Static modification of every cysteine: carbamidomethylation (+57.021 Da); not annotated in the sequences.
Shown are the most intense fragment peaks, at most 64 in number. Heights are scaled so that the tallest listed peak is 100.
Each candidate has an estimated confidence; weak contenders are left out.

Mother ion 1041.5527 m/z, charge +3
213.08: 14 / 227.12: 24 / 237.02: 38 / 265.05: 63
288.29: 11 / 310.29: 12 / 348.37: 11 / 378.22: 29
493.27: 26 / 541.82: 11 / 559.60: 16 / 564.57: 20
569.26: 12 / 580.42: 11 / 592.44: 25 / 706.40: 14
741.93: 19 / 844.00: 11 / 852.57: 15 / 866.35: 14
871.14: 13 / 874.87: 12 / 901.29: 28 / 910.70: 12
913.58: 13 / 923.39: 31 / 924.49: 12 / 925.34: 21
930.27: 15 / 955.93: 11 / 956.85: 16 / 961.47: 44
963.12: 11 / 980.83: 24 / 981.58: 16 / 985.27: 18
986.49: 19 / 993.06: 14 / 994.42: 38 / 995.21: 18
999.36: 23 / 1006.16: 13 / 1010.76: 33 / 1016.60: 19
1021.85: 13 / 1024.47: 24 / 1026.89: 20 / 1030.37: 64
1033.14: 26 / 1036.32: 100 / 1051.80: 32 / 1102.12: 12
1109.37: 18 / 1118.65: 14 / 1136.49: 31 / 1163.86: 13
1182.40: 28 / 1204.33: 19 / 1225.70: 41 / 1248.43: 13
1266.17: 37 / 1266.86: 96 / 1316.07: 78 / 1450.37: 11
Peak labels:
1163.86: y10
930.27: y16++
994.42: y17++ +Q
1051.80: y18++ +D
1266.17: y22++
1316.07: y23++ +V
961.47: y26+++ +GGH
493.27: b5
592.44: b6 +V
1136.49: b11
980.83: b18++
1248.43: b22++
985.27: y17-H2O++
923.39: b17++ or y24+++
1109.37: y19++ or b20-H2O++
Top hit: LQGGHVSNLDDQPLRITDQFFLGPSLVR [high, 90%]
Formula: C139H220N40O42 | Monoisotopic mass: 3121.6309 Da | Error: +1.7 ppm | Explained intensity: 28% | Cleavages seen: 8 of 27 | From protein: Outer membrane protein assembly factor BamA (bamA, A0A2N9ASX0) | Position in protein: 674-701 | Stretches of unproven order: L1-Q2, G3-H5, S7-D10, P13-D18, Q19-L22, G23-R28

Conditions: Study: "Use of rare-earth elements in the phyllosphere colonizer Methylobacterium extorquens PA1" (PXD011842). The sample originates from Methylorubrum extorquens PA1. Experimental condition: strain: PA1; material: bacterial cells. Proteins were proteolysed with trypsin. Measured on Orbitrap Fusion (HCD). MS2 resolution: low (0.5 m/z tolerance).